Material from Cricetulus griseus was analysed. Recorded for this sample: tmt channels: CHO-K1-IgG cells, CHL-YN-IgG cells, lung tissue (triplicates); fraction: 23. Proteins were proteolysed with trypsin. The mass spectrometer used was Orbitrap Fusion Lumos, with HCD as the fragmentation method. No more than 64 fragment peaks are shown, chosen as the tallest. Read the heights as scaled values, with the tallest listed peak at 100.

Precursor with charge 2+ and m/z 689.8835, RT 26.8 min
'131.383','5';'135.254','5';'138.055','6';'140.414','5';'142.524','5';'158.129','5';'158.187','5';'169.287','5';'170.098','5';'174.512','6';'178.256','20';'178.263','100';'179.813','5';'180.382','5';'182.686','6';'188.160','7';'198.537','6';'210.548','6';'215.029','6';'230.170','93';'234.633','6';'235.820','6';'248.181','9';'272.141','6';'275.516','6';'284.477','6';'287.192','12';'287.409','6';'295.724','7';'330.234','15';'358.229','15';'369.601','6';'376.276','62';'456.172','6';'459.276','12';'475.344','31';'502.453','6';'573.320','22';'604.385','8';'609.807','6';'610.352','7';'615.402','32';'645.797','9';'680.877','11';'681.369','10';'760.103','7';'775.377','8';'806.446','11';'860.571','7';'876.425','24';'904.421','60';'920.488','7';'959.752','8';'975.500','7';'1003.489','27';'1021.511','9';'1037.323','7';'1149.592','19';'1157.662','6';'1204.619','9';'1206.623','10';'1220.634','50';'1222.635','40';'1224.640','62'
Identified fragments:
mz,ion
376.276,y1 +K[+229.1629]
475.344,y2 +V
604.385,y3 +E
806.446,y5 +N[+0.9840]S
920.488,y6 +N
287.192,b1 +[+229.1629]-G
358.229,b2 +A
459.276,b3 +T
573.320,b4 +N
775.377,b6 +N[+0.9840]S
904.421,b7 +E
1003.489,b8 +V
330.234,a2
876.425,a7
975.500,a8
680.877,prec-H2O 2+
681.369,prec-NH3 2+
230.170,intact tag
First choice: [+229.1629]-GATNN[+0.9840]SEVK[+229.1629] [fairly high, 90%]
Modifications: a TMT 6/10/11-plex tag on the N-terminus, deamidation on N5 and a TMT 6/10/11-plex tag on K9
Explained intensity: 43%
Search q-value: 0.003